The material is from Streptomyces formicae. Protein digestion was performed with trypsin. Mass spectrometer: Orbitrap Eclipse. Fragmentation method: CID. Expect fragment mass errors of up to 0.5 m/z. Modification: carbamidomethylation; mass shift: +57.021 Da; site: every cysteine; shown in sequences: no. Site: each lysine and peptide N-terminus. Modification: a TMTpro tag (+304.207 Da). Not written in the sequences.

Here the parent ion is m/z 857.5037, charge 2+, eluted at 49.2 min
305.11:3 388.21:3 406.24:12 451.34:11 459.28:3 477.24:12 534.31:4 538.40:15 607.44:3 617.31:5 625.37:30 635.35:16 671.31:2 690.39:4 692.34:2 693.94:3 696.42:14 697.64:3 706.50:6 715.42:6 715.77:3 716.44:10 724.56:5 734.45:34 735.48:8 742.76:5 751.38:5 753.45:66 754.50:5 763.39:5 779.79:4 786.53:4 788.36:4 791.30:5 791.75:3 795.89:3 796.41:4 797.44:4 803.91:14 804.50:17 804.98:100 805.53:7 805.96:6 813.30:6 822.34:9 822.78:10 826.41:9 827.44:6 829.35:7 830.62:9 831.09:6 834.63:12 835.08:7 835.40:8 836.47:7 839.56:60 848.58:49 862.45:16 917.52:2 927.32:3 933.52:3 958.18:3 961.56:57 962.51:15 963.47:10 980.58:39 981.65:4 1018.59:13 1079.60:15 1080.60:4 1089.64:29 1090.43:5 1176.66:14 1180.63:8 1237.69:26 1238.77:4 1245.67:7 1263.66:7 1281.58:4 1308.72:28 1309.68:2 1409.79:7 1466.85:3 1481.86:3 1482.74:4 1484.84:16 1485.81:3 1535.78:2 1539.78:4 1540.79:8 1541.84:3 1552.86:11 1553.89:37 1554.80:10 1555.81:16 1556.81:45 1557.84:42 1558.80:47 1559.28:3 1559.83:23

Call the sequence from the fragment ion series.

The 2+ precursor at m/z 857.5037 corresponds to a neutral mass of 1712.993 Da.

Start at 19.018 (water plus a proton) and follow the y series from the C-terminus:
y1 451.34: +432.32 = K(+304.21)
y2 538.40: +87.06 = S
y3 625.37: +86.97 = S
y4 696.42: +71.05 = A
y5 753.45: +57.03 = G
y7 980.58: +227.13 = maybe A + R, or L/I + N, or Q + V; order not shown
y8 1079.60: +99.02 = V
y9 1180.63: +101.03 = T
y10 1237.69: +57.06 = G
y11 1308.72: +71.03 = A
Between the last y ion and the whole peptide (MH+): 405.28 = T with the terminal +304.21

Starting from a proton (1.007), the b series reads from the N-terminus:
b1 406.24: +405.23 = T with the terminal +304.21
b2 477.24: +71.00 = A
b3 534.31: +57.07 = G
b4 635.35: +101.04 = T
b5 734.45: +99.10 = V
b6 862.45: +128.00 = Q
b7 961.56: +99.11 = V
b8 1018.59: +57.03 = G
b9 1089.64: +71.05 = A
b10 1176.66: +87.02 = S
b11 1263.66: +87.00 = S
Beyond the last b ion, up to the whole peptide (MH+, less water): 432.33 = K(+304.21)

The peptide matched here is TAGTVQVGASSK; its mass is calculated as 1712.992 Da.

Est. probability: 0.99
Labelled peaks:
  753.45 y5
  961.56 b7
  848.58 precursor-H2O(2+)
  980.58 y7
  734.45 b5
  625.37 y3
  1089.64 b9
  1308.72 y11
  1237.69 y10
  862.45 b6
  635.35 b4
  1079.60 y8
  538.40 y2
  696.42 y4
  1176.66 b10
  1018.59 b8
  477.24 b2
  406.24 b1
  451.34 y1
  716.44 b5-H2O
  735.48 b5 13C
  1180.63 y9
  1263.66 b11
  1245.67 b11-H2O
  706.50 a5
  617.31 b4-H2O
  754.50 y5 13C
  534.31 b3
  1080.60 y8 13C
  1238.77 y10 13C
  981.65 y7 13C
  459.28 b2-H2O
  1309.68 y11 13C